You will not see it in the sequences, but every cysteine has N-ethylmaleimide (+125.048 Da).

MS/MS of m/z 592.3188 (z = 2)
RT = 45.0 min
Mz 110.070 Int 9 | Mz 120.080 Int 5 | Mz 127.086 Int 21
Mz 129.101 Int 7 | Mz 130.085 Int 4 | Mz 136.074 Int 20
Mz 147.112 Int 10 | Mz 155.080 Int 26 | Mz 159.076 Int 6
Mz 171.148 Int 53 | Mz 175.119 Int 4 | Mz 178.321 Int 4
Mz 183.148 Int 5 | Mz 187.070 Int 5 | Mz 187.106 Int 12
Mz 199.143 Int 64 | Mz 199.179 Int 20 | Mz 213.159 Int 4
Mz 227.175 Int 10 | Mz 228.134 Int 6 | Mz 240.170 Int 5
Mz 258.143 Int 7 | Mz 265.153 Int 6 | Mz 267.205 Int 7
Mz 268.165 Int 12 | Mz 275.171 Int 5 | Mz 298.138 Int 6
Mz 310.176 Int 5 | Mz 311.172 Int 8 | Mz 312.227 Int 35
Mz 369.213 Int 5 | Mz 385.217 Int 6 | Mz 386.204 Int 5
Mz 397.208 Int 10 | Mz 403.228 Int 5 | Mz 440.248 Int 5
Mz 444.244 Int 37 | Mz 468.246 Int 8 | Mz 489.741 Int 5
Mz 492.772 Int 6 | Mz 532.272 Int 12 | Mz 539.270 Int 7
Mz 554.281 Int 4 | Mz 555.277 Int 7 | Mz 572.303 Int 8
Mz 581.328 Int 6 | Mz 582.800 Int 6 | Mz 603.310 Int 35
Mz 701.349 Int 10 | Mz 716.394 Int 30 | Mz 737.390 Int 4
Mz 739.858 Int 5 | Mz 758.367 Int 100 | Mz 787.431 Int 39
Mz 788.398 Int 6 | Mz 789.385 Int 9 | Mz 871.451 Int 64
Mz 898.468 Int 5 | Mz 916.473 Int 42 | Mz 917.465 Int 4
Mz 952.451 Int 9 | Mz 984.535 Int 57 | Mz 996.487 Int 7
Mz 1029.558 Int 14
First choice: GPLEAIAEQQK 0.99
Modifications: none
Monoisotopic mass: 1182.6245 Da
Precursor error: -1.2 ppm
Matched intensity: 33%
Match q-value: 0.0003
Order taken from the database: G1-P2
Assigned peaks: 916.473 is y8; 787.431 is y7; 603.310 is y5; 716.394 is y6; 155.080 is b2; 127.086 is a2; 1029.558 is y9; 268.165 is b3; 532.272 is y4; 397.208 is b4; 147.112 is y1; 468.246 is b5; 129.101 is y1-H2O; 258.143 is y2-NH3; 581.328 is b6; 385.217 is y7-H2O²⁺; 240.170 is a3; 440.248 is a5; 898.468 is y8-H2O; 275.171 is y2; 403.228 is y3; 386.204 is y3-NH3; 369.213 is a4; 130.085 is y1-NH3

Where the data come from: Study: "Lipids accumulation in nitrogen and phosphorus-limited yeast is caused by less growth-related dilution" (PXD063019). Species in the dataset: Yarrowia lipolytica and Rhodotorula toruloides. Recorded for this sample: strain: IFO0880; material: cells; method: label-free data-dependent acquisition, Orbitrap Fusion Lumos. Proteolysis was carried out with trypsin. Fragmentation type: HCD.